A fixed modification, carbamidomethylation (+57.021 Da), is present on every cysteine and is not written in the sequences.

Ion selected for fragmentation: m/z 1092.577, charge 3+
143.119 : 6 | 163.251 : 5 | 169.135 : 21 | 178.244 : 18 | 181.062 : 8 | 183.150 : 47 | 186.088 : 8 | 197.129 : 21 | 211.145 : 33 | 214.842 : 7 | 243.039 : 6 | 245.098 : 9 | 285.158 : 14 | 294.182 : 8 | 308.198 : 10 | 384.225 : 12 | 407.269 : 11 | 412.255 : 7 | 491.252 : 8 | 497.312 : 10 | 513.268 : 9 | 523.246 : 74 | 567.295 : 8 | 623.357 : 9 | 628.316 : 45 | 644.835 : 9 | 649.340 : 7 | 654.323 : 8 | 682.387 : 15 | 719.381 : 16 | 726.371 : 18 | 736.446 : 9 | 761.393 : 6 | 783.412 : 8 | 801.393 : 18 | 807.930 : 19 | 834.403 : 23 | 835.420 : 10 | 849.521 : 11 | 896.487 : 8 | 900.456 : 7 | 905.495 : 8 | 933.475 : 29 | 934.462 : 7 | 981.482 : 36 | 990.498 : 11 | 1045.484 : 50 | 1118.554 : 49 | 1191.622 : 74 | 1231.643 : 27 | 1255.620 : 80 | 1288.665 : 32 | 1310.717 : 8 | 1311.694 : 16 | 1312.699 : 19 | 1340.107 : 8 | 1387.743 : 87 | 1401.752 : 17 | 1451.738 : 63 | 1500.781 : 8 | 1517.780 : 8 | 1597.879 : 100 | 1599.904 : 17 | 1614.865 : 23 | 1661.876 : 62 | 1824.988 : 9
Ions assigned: y15-CH4SO = 1597.879, y13-CH4SO = 1387.743, y11 = 1255.620, y9 2+ = 523.246, y11-CH4SO = 1191.622, y13 = 1451.738, y15 = 1661.876, y9 = 1045.484, b10 = 1118.554, int PI-CO = 183.150, y11 2+ = 628.316, y9-CH4SO = 981.482, int PI = 211.145, b12 = 1288.665, b8 = 933.475, b11 = 1231.643, b7 = 834.403, b15 = 1614.865, int VP = 197.129, int VP-CO = 169.135, b15 2+ = 807.930, y7 = 801.393, y13 2+ = 726.371, b13 = 1401.752, b24 2+ = 1311.694, b6 = 719.381, int VGQ = 285.158, int GINV = 384.225, int VPIP = 407.269, b9 = 990.498, int PIP = 308.198, b12 2+ = 644.835, b17 = 1824.988, int PM(ox) = 245.098, y5 = 567.295, y28 2+ = 1500.781, int PVP = 294.182, y6 = 654.323, int GQ = 186.088, int QIGI = 412.255
Best match: KFTNEVDVGQIGINVPIPVPLPM(ox)FSFTGSR
Match probability: 99%
Also possible: none
Mods: oxidation on M23
Chemical formula: C150H235N37O43S
Matched intensity: 83%
Bonds covered: 16 of 29
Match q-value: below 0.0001
Source protein: Probable methylmalonate-semialdehyde/malonate-semialdehyde dehydrogenase [acylating], mitochondrial (alh-8, P52713)
Protein positions: 449-478
Precursor neutral mass: 3274.709 Da
Residues the ladder does not order: K1-F2, T3-V6, N14-V15, P16-I17, P18-V19, P20-L21, P22-M23, F26-R30

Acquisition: Source species: Caenorhabditis elegans. Digestion enzyme: trypsin. Fragmentation was carried out by HCD, with Orbitrap Fusion Lumos as the instrument.